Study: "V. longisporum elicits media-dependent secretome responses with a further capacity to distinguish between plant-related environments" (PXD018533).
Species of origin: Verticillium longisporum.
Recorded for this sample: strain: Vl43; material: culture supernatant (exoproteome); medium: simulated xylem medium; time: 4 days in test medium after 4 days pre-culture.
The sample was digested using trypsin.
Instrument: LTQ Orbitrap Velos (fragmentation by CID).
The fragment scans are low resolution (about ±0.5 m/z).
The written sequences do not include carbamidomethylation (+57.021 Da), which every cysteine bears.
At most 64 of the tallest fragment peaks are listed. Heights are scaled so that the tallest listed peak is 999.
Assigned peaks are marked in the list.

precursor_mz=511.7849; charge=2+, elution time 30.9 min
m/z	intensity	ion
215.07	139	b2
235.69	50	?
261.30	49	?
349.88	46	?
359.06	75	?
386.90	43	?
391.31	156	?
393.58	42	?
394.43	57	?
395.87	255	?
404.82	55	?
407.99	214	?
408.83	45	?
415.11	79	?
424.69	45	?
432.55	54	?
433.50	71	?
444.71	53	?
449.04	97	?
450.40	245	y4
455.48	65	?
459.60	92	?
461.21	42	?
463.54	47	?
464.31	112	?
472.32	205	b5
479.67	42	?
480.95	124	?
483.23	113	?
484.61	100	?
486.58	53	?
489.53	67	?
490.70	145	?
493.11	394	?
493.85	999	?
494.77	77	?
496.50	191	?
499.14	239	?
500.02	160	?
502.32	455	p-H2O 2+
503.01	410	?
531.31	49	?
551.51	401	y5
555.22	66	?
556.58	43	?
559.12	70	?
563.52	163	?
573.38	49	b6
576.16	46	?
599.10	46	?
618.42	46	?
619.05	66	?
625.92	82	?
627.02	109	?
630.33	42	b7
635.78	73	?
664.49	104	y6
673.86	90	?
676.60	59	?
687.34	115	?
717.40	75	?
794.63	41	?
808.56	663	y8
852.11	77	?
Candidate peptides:
1) ITSGLTGFAR: 99%
Precursor mass error: -0.4 ppm
Cleavages seen: 5 of 9
Order not shown by the fragments: I1-T2, S3-G4, F8-R10